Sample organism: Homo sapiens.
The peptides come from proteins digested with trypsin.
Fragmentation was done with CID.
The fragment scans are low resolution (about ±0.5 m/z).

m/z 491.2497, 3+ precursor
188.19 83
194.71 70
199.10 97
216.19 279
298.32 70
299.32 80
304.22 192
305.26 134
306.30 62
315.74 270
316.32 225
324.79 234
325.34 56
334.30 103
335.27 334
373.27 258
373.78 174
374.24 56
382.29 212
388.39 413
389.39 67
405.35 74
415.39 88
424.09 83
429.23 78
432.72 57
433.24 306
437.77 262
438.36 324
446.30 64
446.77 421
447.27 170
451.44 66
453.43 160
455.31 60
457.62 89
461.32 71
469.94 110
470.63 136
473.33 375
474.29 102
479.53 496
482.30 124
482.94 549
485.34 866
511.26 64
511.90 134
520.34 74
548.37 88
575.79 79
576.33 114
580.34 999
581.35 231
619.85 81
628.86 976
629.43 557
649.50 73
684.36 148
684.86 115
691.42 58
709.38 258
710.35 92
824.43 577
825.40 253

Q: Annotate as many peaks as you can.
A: a2 = 188.19; b2-NH3 = 199.10; b2 = 216.19; y2 = 304.22; b3 2+ = 324.79; b4-H2O 2+ = 373.27; b4 2+ = 382.29; y3 = 433.24; b5-H2O 2+ = 437.77; b5 2+ = 446.77; p-H2O 3+ = 485.34; b6 2+ = 520.34; y4 = 580.34; y4 iso1 = 581.35; y7 2+ = 628.86; b8 2+ = 649.50; y5-H2O = 691.42; y5 = 709.38; y5 iso1 = 710.35; y6 = 824.43; y6 iso1 = 825.40

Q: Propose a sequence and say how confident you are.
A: NTK[+304.2071]DEFEER
Chance of being right: 99%

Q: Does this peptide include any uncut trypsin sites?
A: Missed cleavage count: 1; located after K3.

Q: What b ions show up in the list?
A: b2, b3, b4, b5, b6 and b8.

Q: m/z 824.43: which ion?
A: m/z 824.43 is due to y6, that is, the last 6 residues (DEFEER), charge 1+.